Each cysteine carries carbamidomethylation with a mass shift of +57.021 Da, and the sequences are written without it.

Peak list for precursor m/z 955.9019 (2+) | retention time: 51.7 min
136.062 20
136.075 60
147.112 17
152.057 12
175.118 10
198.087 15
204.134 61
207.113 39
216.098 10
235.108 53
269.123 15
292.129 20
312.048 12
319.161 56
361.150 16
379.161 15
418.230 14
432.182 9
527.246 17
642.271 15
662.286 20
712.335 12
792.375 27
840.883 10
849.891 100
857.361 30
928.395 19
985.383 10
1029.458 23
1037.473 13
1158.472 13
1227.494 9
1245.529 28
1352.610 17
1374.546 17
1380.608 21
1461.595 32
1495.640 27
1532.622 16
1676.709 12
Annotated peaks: 527.25 y(4)+ | 642.27 y(5)+ +D | 857.36 y(7)+ +SQ | 928.40 y(8)+ +A | 1029.46 y(9)+ +T | 1158.47 y(10)+ +E | 1245.53 y(11)+ +S | 1374.55 y(12)+ +E | 1461.60 y(13)+ +S | 1532.62 y(14)+ +A | 1676.71 y(16)+ +GS | 235.11 b(2)+ +YA | 292.13 b(3)+ +G | 379.16 b(4)+ +S | 1227.49 y(11)-H2O+ | 361.15 b(4)-H2O+ | 432.18 b(5)-H2O+ | 207.11 a(2)+ | 198.09 int(SQ-H2O) | 216.10 int(SQ) | 136.08 Y immonium
Sequence: YAGSASESETASQDHEEL, 99%
Mods: none; Error: +4.1 ppm; Intensity explained: 50%; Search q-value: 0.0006; From protein: Protein disulfide-isomerase 1 (pdi-1, Q17967); Position in protein: 468-485; Organism: Caenorhabditis elegans; Observed mass: 1909.789 Da; Residues whose order the peaks leave open: Y1-A2, S12-Q13, H15-L18

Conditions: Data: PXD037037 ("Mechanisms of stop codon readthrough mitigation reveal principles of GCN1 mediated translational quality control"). The study covers Caenorhabditis elegans and Homo sapiens. Digestion enzyme: trypsin. Mass spectrometer Q Exactive HF, fragmentation HCD.